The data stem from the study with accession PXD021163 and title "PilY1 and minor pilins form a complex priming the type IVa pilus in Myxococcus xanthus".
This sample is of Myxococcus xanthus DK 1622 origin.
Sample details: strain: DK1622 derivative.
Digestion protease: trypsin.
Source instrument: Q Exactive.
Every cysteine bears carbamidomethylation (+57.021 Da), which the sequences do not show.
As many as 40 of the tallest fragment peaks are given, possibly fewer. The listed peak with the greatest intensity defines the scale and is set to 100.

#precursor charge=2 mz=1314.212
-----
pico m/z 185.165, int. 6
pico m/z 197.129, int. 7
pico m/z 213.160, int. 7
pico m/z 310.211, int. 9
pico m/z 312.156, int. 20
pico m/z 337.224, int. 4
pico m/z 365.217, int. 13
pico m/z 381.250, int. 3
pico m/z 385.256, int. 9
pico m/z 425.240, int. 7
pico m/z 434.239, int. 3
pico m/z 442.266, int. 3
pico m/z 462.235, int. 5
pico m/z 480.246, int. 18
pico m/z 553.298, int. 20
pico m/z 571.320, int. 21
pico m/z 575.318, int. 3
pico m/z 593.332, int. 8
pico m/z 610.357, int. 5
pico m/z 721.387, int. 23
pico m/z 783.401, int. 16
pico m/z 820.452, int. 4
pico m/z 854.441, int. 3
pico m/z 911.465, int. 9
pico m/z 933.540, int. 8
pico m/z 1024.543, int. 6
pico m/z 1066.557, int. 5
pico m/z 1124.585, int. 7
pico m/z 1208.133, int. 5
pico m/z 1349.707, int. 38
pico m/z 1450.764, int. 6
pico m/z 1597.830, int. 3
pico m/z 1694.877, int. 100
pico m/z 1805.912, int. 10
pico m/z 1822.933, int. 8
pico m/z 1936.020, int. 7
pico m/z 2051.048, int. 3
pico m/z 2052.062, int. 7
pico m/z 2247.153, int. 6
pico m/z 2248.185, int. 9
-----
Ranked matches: {"VLPAPVDLQPFTPEVLGAPDGEPLR": "very strong, 99%"}
Molecular formula: C121H191N29O36; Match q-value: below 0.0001; Protein's organism: Myxococcus xanthus; Precursor neutral mass: 2626.409 Da; Residues the ladder does not order: V1-L2, P5-V6, P13-V15, P19-D20, G21-E22, P23-R25
Fragment matches: a2+ 185.165, internal PV 197.129, b2+ 213.160, b3+ 310.211, internal PVD 312.156, internal PAPV 365.217, b4+ 381.250, y3+ 385.256, internal PVDL 425.240, internal PAPVD 480.246, internal PVDLQ 553.298, y5+ 571.320, internal PAPVDL 593.332, y7+ 783.401, y8+ 854.441, y9+ 911.465, b9+ 933.540, y10+ 1024.543, y20-H2O++ 1066.557, y23++ 1208.133, y13+ 1349.707, y14+ 1450.764, y15+ 1597.830, y16+ 1694.877, y17-NH3+ 1805.912, y17+ 1822.933, y18+ 1936.020, y19+ 2051.048, y21+ 2247.153